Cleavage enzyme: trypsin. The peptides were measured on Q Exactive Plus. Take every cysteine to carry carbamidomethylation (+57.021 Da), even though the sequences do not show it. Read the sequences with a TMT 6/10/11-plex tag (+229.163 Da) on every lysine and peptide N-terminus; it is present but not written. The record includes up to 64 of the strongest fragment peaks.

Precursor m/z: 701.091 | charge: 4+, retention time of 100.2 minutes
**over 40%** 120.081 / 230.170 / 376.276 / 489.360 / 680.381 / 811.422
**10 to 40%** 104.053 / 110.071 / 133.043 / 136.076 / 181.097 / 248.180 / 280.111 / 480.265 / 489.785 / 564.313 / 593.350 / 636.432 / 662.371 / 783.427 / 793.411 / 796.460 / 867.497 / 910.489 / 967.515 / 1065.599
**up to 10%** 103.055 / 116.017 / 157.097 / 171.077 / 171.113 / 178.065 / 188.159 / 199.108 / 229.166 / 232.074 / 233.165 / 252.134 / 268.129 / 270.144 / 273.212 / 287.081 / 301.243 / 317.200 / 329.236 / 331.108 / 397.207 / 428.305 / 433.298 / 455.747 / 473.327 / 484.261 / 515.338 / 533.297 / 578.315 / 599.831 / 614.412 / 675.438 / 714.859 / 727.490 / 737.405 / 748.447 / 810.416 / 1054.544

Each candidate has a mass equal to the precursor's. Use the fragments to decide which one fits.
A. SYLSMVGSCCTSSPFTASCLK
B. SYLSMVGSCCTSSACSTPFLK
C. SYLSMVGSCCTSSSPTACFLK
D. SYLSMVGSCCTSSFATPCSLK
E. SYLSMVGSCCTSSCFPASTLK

C - SYLSMVGSCCTSSSPTACFLK.

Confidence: 0.99
Annotated peaks: {"104.053": "immonium M", "120.081": "immonium F", "133.043": "immonium C(cam)", "136.076": "immonium Y", "157.097": "int VG", "171.113": "int PT-CO", "181.097": "int PT-H2O", "199.108": "int PT", "230.170": "whole tag", "232.074": "int AC", "252.134": "int PTA-H2O", "270.144": "int PTA", "317.200": "b1+", "376.276": "y1+", "480.265": "b2+", "489.360": "y2+", "533.297": "y7++", "593.350": "b3+", "636.432": "y3+", "662.371": "b4-H2O+", "680.381": "b4+", "783.427": "a5+", "793.411": "b5-H2O+", "796.460": "y4+", "811.422": "b5+", "867.497": "y5+", "910.489": "b6+", "967.515": "b7+", "1054.544": "b8+", "1065.599": "y7+"}